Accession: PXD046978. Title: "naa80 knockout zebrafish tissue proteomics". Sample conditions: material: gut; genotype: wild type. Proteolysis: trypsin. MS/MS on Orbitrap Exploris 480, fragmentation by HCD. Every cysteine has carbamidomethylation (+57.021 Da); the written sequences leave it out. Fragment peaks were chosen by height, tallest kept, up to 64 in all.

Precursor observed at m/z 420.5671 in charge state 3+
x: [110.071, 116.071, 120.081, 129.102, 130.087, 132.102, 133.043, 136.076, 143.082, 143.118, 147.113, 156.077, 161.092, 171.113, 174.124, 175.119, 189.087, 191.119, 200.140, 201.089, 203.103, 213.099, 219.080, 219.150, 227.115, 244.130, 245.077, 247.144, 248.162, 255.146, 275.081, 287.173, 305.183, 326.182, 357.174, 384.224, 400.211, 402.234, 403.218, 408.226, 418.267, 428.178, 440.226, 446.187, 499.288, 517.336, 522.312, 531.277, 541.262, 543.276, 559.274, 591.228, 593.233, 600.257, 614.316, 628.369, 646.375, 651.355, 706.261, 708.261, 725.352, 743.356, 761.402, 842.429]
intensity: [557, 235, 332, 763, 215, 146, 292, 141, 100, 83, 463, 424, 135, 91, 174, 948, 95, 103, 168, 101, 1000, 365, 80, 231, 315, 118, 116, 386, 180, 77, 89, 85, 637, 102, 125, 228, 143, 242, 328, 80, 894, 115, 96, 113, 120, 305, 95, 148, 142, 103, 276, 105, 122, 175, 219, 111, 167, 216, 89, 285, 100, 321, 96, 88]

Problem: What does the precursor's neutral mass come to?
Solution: 1258.679 Da, which is the difference m/z − 1.00728 multiplied by 3.

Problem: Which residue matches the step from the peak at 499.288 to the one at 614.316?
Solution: The gap comes to 115.028. The residue that fits is aspartate (D), residue mass 115.027.

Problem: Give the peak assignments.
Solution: y1 (147.113), y2 (248.162), y3 (305.183), y4 (418.267), y5 (517.336), y6 (646.375), y7 (761.402), b2 (200.140), b5 (499.288), b6 (614.316), b7 (743.356), b8 (842.429), y1-H2O (129.102), y1-NH3 (130.087), y2-NH3++ (116.071), y3-H2O (287.173), y6-H2O (628.369), b7-H2O (725.352)

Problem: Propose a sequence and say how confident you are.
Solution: AKAEVDEVLGTK
ID confidence: 99%